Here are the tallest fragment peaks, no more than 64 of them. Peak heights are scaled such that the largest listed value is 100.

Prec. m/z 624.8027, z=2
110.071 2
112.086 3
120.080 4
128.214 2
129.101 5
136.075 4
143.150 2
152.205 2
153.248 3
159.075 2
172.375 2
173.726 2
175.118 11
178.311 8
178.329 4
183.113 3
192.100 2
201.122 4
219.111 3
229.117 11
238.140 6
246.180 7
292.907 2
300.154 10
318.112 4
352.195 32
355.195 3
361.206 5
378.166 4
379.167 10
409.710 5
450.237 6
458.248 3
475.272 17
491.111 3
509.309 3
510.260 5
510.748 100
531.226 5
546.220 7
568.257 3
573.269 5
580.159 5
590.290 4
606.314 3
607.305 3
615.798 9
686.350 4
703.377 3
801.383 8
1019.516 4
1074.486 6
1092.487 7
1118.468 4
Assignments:
510.748,y9++
352.195,y6++
475.272,y4
229.117,b2
175.118,y1
300.154,b3
615.798,precursor-H2O++
801.383,y7-NH3
546.220,b5
1074.486,b10
573.269,y5-NH3
409.710,y7++
201.122,a2
318.112,internal-DAM
686.350,y6-NH3
1118.468,y10-NH3
590.290,y5
703.377,y6
568.257,y10++
458.248,y4-NH3
112.086,immonium R-NH3
Putative peptide: LDAMDLDSGRR (prob. 99%)
Modifications: none; Cleavages seen: 8 of 10; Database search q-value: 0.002

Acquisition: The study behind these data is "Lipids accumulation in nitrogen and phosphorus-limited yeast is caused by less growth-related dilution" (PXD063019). Organisms in this study: Yarrowia lipolytica and Rhodotorula toruloides. Recorded for this sample: strain: IFO0880; material: cells; method: label-free data-dependent acquisition, Orbitrap Fusion Lumos. The protease here was trypsin. Tandem mass spectra were obtained by HCD.